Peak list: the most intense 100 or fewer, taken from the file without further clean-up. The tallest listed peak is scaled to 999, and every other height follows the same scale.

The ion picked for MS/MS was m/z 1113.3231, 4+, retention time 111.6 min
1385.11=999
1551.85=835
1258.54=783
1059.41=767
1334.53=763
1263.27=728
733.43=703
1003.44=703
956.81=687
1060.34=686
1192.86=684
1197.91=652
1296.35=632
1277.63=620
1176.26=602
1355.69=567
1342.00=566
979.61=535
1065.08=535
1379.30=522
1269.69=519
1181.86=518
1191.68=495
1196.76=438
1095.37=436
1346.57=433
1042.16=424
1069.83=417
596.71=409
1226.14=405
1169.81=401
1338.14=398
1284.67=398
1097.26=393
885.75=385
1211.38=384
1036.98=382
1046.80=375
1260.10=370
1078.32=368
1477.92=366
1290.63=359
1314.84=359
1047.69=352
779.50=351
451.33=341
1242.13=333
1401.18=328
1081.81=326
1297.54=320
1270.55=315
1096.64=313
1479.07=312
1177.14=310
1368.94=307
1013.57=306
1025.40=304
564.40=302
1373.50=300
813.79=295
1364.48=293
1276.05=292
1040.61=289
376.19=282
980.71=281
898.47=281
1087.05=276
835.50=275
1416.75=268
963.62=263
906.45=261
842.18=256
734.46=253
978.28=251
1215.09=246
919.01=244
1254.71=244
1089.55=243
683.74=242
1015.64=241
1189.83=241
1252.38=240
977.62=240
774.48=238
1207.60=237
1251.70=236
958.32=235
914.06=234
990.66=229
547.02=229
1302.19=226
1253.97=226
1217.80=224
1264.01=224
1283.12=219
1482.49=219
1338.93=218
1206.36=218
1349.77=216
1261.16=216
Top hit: [+304.2071]-ATQQPFDVSAFN[+0.9840]ASYSDSGLFGIYTISQATAAGDVIK[+304.2071] - 40% or [+304.2071]-ATQQPFDVSAFNASYSDSGLFGIYTISQ[+0.9840]ATAAGDVIK[+304.2071] - 10% or [+304.2071]-ATQQ[+0.9840]PFDVSAFNASYSDSGLFGIYTISQATAAGDVIK[+304.2071] - 5% or [+304.2071]-ATQ[+0.9840]QPFDVSAFNASYSDSGLFGIYTISQATAAGDVIK[+304.2071] - 5% or another sequence or form - 40%
These differ only in where the modification sits.
Neutral mass: 4449.263 Da
Peaks accounted for for the leading candidate:
451.33	y1
564.40	y2
835.50	y5
906.45	y6
1277.63	y10
1087.05	y18(2+)
1260.10	y22(2+)
1385.11	y24(2+)
376.19	b1
733.43	b4
547.02	b7(2+)
1191.68	b8
1349.77	b10
842.18	b13(2+)
1196.76	b20(2+)
977.62	y7 or b6
1477.92	y12 or y26(2+)
734.46	b4 iso1

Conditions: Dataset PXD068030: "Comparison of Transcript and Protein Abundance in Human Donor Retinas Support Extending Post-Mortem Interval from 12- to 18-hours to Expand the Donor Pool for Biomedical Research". The sample comes from Homo sapiens. Recorded for this sample: material: retina (macular punch inferior to fovea); mixed in multiplex: post-mortem interval 12 h and 18 h, 7 donors; fraction: high pH fraction 90% acetonitrile. Digestion of the proteins employed trypsin. The mass spectrometer used was Orbitrap Eclipse, with CID as the fragmentation method. Fragment tolerance: 0.5 m/z.